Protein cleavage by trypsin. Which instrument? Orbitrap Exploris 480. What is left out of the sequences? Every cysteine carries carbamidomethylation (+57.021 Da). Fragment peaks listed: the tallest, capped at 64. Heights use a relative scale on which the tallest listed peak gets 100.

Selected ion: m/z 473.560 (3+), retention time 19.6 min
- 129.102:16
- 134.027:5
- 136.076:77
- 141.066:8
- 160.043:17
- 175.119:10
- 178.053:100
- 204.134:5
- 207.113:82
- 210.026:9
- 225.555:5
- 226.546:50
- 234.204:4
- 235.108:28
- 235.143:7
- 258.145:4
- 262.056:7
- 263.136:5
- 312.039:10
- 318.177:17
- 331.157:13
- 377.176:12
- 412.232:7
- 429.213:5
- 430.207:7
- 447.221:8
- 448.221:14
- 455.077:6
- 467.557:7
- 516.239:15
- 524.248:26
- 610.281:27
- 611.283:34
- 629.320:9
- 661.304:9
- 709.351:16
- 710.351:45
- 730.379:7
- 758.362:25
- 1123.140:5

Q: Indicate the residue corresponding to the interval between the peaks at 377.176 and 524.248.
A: Measured gap 147.072 versus residue mass 147.068: a match to phenylalanine (F).

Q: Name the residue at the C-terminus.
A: That is arginine (R).

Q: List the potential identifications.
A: TREEIEHFSDR [very strong]

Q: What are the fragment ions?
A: {"y1": 175.119, "y5^2": 331.157, "y3": 377.176, "b7^2": 448.221, "precursor-H2O^3": 467.557, "b4": 516.239, "y4": 524.248, "b5": 629.320, "y5": 661.304, "b6": 758.362}
Likely interfering peptide: AYVYENGK, 2+, precursor 472.23. Ions: y2 204.134, b2 235.108, y3 318.177, y4 447.221, y5 610.281, y6 709.351